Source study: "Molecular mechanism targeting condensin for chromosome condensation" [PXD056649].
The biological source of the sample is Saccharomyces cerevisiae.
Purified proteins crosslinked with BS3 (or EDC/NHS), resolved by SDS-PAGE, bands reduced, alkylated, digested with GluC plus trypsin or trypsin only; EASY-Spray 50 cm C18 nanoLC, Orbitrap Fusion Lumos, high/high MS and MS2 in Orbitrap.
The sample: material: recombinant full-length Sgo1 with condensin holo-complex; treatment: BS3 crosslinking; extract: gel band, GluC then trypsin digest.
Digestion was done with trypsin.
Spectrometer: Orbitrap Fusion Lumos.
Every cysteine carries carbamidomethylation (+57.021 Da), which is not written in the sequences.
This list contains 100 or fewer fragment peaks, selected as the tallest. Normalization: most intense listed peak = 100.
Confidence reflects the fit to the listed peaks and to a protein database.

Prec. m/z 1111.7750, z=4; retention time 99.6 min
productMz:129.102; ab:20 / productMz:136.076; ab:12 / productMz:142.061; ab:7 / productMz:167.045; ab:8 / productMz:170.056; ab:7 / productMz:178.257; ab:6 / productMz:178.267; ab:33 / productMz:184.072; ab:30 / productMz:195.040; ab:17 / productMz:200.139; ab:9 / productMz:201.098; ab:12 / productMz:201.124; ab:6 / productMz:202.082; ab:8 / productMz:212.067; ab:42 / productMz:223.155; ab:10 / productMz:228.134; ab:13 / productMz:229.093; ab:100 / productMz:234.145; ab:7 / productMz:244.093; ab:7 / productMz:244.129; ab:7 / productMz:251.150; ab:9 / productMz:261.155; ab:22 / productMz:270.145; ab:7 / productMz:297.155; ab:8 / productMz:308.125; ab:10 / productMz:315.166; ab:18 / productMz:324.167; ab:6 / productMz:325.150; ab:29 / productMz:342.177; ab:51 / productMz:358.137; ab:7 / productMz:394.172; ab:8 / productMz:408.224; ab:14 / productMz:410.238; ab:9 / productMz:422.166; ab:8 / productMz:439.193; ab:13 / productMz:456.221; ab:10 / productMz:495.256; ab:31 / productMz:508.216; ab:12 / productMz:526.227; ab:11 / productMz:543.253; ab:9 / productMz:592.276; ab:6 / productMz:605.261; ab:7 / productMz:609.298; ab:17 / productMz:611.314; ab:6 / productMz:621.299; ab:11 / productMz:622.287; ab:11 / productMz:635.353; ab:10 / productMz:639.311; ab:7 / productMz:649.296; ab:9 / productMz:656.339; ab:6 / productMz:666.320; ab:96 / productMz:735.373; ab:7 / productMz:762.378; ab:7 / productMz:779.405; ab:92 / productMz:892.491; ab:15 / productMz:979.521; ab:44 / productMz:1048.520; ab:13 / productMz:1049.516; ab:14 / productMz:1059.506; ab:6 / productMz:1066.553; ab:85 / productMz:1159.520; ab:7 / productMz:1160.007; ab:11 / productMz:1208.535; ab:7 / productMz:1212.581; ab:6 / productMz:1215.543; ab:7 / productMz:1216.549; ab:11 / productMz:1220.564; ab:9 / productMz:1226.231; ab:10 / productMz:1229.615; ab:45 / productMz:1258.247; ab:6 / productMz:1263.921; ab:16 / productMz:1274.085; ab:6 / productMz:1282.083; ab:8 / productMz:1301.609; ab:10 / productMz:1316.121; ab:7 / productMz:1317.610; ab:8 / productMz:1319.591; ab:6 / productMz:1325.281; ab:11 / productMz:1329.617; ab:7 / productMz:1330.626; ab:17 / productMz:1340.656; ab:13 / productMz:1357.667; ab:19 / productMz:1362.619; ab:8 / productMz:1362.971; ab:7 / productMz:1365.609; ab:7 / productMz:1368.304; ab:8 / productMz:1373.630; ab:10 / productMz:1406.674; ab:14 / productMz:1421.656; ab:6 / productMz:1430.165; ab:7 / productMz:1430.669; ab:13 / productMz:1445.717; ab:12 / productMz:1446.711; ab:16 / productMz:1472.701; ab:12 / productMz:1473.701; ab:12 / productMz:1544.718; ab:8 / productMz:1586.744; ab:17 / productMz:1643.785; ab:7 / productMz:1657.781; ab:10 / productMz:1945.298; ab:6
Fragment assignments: b2 (229.093), y6 (666.320), y7 (779.405), y10 (1066.553), b3 (342.177), y11 (1229.615), y9 (979.521), b2-17 (212.067), y4 (495.256), int NS-18 (184.072), b3-17 (325.150), y2 (261.155), y1-18 (129.102), y12 (1357.667), int LNS (315.166), y14 (1586.744), y5 (609.298), y8 (892.491), y3 (408.224), int NL (228.134), b4-17 (439.193), y12-17 (1340.656), a2 (201.098), y13 M+1 (1473.701), y13 (1472.701), Imm-Y (136.076), b5-17 (526.227), b4 (456.221), y15 (1657.781), b5 (543.253), int NL-28 (200.139), y6-17 (649.296), int LNS-18 (297.155), int NS (202.082), y36^3 (1368.304), y7-17 (762.378), b6-17 (639.311), int ENN (358.137), int NE (244.093), y2-17 (244.129), y5-17 (592.276), y11-17 (1212.581), b6 (656.339), int SL (201.124), b3-18 (324.167)
Match: NNLNSLIEEINERSETQTKDENNTANDQYSSILGNSFNK
Probability: 0.99
Modified residues: none
Elemental formula: C183H291N55O74
Monoisotopic mass: 4443.0698 Da
Precursor mass error: +0.2 ppm
Explained intensity: 66%
Backbone bonds with an ion: 19 of 38
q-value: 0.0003
Stretches of unproven order: I7-T24, N38-K39